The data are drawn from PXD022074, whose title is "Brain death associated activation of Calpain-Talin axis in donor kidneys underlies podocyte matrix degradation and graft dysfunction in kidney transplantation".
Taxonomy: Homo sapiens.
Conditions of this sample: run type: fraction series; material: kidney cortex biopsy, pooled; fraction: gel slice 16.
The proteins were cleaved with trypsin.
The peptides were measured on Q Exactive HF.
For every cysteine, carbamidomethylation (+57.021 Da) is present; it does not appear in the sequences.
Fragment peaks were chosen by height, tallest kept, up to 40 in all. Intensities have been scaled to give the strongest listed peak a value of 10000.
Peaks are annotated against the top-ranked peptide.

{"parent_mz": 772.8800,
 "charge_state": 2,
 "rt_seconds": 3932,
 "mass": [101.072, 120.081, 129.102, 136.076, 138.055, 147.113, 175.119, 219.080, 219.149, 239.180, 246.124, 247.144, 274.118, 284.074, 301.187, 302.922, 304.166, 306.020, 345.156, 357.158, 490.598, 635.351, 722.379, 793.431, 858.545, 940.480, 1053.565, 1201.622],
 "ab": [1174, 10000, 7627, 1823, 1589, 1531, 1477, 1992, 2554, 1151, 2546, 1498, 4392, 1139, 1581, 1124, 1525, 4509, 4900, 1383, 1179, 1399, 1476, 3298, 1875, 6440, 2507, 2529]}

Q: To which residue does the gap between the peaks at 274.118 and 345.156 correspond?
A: Measured gap 71.038 versus residue mass 71.037: a match to alanine (A).

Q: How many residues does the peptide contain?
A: Its length is 14 residues.

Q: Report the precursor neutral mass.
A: Multiplying (m/z − 1.00728) by 2 gives a neutral mass of 1543.745 Da.

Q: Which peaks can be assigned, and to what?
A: [(101.072, "imm Q"), (120.081, "imm F"), (129.102, "y1-H2O+"), (147.113, "y1+"), (219.080, "internal-AM(+15.99)"), (246.124, "a2+"), (274.118, "b2+"), (345.156, "b3+"), (635.351, "y6+"), (722.379, "y7+"), (793.431, "y8+"), (940.480, "y9+"), (1053.565, "y10+")]

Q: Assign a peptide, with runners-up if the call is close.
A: SWAM(+15.99)LFASGGFQVK [very high, 99%]

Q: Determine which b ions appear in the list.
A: b2 and b3.

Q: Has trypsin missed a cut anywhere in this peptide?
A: No site was missed.

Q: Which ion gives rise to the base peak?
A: m/z 120.081 is assigned as imm F, that is, the immonium ion of phenylalanine.

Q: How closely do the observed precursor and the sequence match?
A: Against the calculated m/z of 772.8819, the error is -2.5 ppm.